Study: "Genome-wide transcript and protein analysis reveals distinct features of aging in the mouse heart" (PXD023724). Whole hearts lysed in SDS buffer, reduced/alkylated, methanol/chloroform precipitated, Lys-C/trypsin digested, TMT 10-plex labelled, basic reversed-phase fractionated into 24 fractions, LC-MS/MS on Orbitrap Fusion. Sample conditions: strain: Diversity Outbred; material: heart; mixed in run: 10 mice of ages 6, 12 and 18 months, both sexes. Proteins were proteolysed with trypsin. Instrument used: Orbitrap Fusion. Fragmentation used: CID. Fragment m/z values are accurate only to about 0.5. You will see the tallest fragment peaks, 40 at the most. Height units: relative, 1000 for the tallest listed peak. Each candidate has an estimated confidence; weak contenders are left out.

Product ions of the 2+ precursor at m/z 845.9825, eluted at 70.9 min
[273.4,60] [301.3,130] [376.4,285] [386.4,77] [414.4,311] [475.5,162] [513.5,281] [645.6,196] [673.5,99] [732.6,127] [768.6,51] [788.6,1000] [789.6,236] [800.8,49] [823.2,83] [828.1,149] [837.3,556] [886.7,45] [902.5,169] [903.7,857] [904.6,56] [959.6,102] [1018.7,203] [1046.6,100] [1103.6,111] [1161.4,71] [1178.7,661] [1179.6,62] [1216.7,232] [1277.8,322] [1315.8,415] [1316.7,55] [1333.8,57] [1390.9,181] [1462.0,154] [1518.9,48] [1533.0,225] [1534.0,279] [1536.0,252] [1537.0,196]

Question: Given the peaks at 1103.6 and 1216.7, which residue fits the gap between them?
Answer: The gap comes to 113.1. The residue that fits is leucine or isoleucine (L/I), residue mass 113.1.

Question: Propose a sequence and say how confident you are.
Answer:
  [+229.1629]-ALVC[+57.0215]DNGSGLVK[+229.1629] | almost certain, 99%

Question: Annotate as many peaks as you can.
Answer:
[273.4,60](a1) [301.3,130](b1) [376.4,285](y1) [386.4,77](a2) [414.4,311](b2) [475.5,162](y2) [513.5,281](b3) [645.6,196](y4) [673.5,99](b4) [732.6,127](y5) [768.6,51](none) [788.6,1000](b5) [789.6,236](y6) [800.8,49](none) [823.2,83](none) [828.1,149](none) [837.3,556](precursor-H2O^2+) [886.7,45](y7-NH3) [902.5,169](b6) [903.7,857](y7) [904.6,56](y7 isotope) [959.6,102](b7) [1018.7,203](y8) [1046.6,100](b8) [1103.6,111](b9) [1161.4,71](none) [1178.7,661](y9) [1179.6,62](y9 isotope) [1216.7,232](b10) [1277.8,322](y10) [1315.8,415](b11) [1316.7,55](b11 isotope) [1333.8,57](none) [1390.9,181](y11) [1462.0,154](none) [1518.9,48](none) [1533.0,225](none) [1534.0,279](none) [1536.0,252](none) [1537.0,196](none)

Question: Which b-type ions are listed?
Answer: b1, b2, b3, b4, b5, b6, b7, b8, b9, b10 and b11.

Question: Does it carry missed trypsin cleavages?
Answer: None present.

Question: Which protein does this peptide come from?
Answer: Actin, alpha skeletal muscle (Acta1, P68134), residues 9 to 20; the same sequence is also encoded elsewhere (other genes: 1).